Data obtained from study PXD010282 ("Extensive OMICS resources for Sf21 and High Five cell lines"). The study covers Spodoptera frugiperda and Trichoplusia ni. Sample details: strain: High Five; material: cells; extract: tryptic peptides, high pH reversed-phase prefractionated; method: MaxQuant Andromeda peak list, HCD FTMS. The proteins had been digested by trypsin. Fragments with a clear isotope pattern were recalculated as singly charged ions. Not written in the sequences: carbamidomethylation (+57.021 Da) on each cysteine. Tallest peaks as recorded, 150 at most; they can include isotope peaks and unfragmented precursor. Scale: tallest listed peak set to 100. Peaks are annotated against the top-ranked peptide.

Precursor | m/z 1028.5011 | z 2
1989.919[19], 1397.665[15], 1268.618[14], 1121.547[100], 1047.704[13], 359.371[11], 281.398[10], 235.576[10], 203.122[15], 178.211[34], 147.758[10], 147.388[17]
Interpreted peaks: 203.12 [a2], 1121.55 [y10], 1268.62 [y11], 1397.67 [y12]
Assignment: VMLDTVEFPNTTTESPFK
Confidence: possible, 60%
Could also be: nothing close